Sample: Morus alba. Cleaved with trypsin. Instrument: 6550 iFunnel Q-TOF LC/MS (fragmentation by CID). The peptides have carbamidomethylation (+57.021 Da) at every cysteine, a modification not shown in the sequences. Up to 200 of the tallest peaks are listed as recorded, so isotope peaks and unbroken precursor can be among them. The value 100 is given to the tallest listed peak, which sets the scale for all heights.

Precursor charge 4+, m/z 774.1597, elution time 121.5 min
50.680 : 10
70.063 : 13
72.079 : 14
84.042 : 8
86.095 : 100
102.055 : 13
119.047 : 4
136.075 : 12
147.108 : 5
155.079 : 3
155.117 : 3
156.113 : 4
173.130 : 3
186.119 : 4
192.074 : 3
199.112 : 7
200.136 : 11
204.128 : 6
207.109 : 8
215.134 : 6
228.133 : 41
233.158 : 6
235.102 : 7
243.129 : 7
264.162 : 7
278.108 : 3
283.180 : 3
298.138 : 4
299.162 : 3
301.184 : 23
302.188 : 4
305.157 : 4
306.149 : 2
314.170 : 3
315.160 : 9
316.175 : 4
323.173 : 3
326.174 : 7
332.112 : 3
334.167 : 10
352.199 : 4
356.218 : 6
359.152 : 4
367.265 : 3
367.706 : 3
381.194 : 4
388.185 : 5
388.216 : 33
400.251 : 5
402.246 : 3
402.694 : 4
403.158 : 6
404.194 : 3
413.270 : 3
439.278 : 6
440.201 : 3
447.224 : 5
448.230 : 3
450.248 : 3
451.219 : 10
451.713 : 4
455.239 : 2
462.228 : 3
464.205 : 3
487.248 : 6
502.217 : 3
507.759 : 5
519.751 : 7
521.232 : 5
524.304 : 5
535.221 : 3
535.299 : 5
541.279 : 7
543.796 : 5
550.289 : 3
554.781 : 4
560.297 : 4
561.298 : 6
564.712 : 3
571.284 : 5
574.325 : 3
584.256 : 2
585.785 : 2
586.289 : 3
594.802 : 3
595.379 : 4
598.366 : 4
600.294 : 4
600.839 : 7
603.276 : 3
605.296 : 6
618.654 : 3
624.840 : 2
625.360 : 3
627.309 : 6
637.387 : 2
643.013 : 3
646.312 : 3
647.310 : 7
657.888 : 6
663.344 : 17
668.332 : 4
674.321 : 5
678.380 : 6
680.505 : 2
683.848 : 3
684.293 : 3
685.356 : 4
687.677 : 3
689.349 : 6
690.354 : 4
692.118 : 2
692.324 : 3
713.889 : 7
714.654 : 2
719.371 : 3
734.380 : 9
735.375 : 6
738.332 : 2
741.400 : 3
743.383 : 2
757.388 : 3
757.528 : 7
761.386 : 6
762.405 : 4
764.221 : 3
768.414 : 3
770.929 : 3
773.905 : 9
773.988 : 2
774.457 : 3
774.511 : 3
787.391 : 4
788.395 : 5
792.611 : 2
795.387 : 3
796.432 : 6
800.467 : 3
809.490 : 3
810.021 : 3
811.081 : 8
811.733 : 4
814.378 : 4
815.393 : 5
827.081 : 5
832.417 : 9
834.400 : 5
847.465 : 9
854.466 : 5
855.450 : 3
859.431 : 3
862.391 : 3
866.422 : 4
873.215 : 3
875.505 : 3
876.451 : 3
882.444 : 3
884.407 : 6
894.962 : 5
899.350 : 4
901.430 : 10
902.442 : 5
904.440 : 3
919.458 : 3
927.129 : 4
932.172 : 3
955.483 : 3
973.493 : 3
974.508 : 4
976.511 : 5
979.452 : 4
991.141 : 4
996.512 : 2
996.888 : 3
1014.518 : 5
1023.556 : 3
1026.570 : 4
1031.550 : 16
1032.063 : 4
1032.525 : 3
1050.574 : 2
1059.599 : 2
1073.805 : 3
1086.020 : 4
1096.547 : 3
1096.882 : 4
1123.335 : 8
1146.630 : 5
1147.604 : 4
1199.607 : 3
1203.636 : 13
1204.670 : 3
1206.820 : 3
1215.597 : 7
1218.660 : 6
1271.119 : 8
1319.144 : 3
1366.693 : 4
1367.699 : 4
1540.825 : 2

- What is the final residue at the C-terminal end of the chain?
  Lysine [K].

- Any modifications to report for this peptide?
  Negative.

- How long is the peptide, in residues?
  Its length is 30 residues.

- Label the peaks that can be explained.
  301.184 y3 +PGK | 388.216 y4 +S | 663.344 y6 +QF | 734.380 y7 +A | 847.465 y8 +L | 976.511 y9 +E | 1146.630 y11 +GL | 1203.636 y12 +G | 1366.693 y13 +Y | 683.848 y13^2 | 719.371 y14^2 +A | 834.400 y16^2 +ET | 1031.550 y20^2 | 228.133 b2 +NL | 315.160 b3 +S | 462.228 b4 +F | 561.298 b5 +V | 761.386 b7 +EA | 832.417 b8 +A | 919.458 b9 +S | 1032.525 b10 +L | 646.312 y6-NH3 | 323.173 y6-H2O^2 | 882.444 y17-NH3^2 | 974.508 y19-NH3^2 | 298.138 b3-NH3 | 743.383 b7-H2O | 815.393 b8-NH3 | 901.430 b9-H2O | 1014.518 b10-H2O | 200.136 a2 | 314.170 int. ALE | 356.218 int. LEL | 359.152 int. EAAS | 447.224 int. FVEA | 524.304 int. PLALE | 70.063 imm P | 72.079 imm V | 86.095 imm L/I | 102.055 imm E | 136.075 imm Y | 302.188 y3 M+1 | 448.230 int. FVEA M+1 | 1367.699 y13 M+1

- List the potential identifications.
  NLSFVEAASLPLALETAYGGLELAQFSPGK, confident

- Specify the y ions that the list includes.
  y3, y4, y6, y7, y8, y9, y11, y12, y13, y14, y16 and y20.

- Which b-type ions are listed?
  b2, b3, b4, b5, b7, b8, b9 and b10.